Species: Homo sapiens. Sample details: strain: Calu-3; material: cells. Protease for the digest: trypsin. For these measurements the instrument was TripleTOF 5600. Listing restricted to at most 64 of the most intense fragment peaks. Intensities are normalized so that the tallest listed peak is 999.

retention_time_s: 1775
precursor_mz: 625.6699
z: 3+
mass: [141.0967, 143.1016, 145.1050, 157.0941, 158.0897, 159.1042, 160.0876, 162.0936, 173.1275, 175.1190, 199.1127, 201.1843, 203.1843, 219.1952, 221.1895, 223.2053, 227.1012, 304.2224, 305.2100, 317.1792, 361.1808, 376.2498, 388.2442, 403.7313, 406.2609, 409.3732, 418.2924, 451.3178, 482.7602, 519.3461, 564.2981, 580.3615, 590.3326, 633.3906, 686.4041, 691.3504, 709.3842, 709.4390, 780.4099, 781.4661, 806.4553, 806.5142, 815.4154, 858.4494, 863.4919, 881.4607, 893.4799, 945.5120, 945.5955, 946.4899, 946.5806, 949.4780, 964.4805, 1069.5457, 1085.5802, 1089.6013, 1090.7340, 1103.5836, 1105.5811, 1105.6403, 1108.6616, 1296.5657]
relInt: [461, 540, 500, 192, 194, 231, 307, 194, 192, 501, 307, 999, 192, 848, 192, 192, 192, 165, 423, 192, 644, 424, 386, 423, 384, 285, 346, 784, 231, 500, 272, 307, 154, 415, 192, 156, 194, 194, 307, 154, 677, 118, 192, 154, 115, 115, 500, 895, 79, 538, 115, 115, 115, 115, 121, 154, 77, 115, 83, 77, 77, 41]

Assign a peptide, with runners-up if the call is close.
[iTRAQ8plex]-TLNM[Oxidation]TTSPEEK[iTRAQ8plex]
How sure: almost certain, 99%

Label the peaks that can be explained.
305.2100	whole tag
403.7313	y4++
406.2609	b1
451.3178	y1
519.3461	b2
580.3615	y2
633.3906	b3
780.4099	b4
806.4553	y4
881.4607	b5
893.4799	y5
1069.5457	b7

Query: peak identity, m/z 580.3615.
Ion y2 is the peak at m/z 580.3615: the last 2 residues (EK), charge 1+.

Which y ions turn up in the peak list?
y1, y2, y4 and y5.